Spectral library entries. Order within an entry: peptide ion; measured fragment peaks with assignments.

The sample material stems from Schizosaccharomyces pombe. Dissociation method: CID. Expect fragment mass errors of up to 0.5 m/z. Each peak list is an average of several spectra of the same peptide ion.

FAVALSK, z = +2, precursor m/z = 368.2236
120.1 14
183.2 1
191.1 23 a2
192.0 1
207.1 3
217.1 1
219.1 30 b2
220.3 1
234.2 2 y2
235.1 4
236.2 2
250.1 9
270.1 1
273.2 6
279.1 1
294.1 1
301.1 2
309.1 3
311.3 1
318.1 5 b3
321.9 1
323.3 2
325.2 1
333.0 2
335.9 2
344.3 1
345.7 2
347.4 4 y3
349.3 3
350.2 10
351.3 6
352.1 1
353.3 3
354.1 2
355.8 3
358.6 16
359.4 13
360.2 8
361.7 10
362.6 1
389.1 1
401.5 1
418.3 19 y4
419.3 2 y4 iso1
428.9 1
435.3 3
441.4 6
450.9 2
451.8 1
457.2 1
464.1 1
465.7 2
474.3 2 a5
476.9 2
499.3 10 y5-H2O
500.4 4
502.4 1
517.3 100 y5
518.4 14 y5 iso1
521.3 1
524.3 2
550.4 2
588.4 11 y6
589.4 3 b6
Estimated confidence: 99%

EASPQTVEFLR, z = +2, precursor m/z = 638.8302
270.2 7
278.1 7
288.2 11 b3 or y2
391.2 20
392.3 8
435.4 22 y3
486.4 12
495.4 83 y8^2+
501.3 7
529.7 21
538.8 36 y9^2+
545.6 8
563.2 6
564.4 100 y4
565.3 11 y4 iso1
569.1 8
577.7 6
578.2 12
584.7 6
585.9 16
593.2 13
595.5 8
596.3 17 b6-H2O
597.4 8
601.3 6
602.2 10
603.5 55
604.1 13
605.4 9
607.1 8
607.6 9
612.2 53
613.0 10
614.5 9 b6
616.9 15
617.4 15
618.2 8
620.2 26
621.1 95
623.1 8
623.5 11
624.1 9
626.2 31
627.5 21
629.2 67
629.9 65 precursor-H2O^2+
663.4 26 y5
675.5 6
677.3 57
678.4 9
695.3 23 b7-H2O
713.5 7 b7
764.4 31 y6
765.5 8 y6 iso1
767.2 7
807.4 7
824.5 11 b8-H2O
884.5 26
885.5 22
886.5 8
971.2 8
989.6 34 y8
1076.5 12 y9
1084.5 9 b10-H2O
Estimated confidence: 99%